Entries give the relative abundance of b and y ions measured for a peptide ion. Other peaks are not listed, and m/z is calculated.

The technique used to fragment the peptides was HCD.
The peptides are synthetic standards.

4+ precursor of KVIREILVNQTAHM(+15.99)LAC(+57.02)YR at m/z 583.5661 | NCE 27
<175.119, 21> y1
<313.703, 3> b5++
<338.182, 3> y2
<370.245, 18> b6++
<415.188, 9> y6++
<426.787, 36> b7++
<476.321, 24> b8++
<483.718, 24> y7++
<493.899, 6> y12+++
<498.213, 9> y3
<501.632, 15> b13+++
<519.236, 6> y8++
<533.343, 6> b9++
<550.643, 12> b14+++
<569.250, 21> y4
<569.760, 27> y9++
<633.790, 12> y10++
<682.334, 30> y5
<690.811, 85> y11++
<702.031, 61> y17+++
<735.054, 100> y18+++
<740.345, 39> y12++
<796.887, 15> y13++
<829.370, 12> y6
<852.567, 15> b7
<966.428, 6> y7

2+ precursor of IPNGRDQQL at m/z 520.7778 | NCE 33
<132.102, 3> y1
<211.144, 4> b2
<260.160, 2> y2
<455.230, 7> b8++
<464.236, 100> y8++
<653.337, 2> b6
<716.369, 13> y6
<781.395, 3> b7
<830.411, 46> y7
<909.454, 2> b8
<927.464, 44> y8

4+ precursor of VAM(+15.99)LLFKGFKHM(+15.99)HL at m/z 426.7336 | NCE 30
<132.102, 33> y1
<171.113, 34> b2
<269.161, 39> y2
<277.131, 12> y4++
<318.148, 12> b3
<341.179, 4> y5++
<387.539, 2> y9+++
<414.713, 2> y6++
<416.196, 14> y3
<425.234, 5> y10+++
<431.232, 5> b4
<443.224, 19> y7++
<462.929, 11> y11+++
<507.271, 33> y8++
<511.940, 25> y12+++
<535.620, 44> y13+++
<553.255, 24> y4
<580.805, 69> y9++
<637.347, 100> y10++
<681.350, 9> y5
<691.385, 3> b6
<693.889, 98> y11++
<767.407, 9> y12++
<828.419, 5> y6
<885.440, 23> y7
<1013.535, 6> y8
<1160.603, 5> y9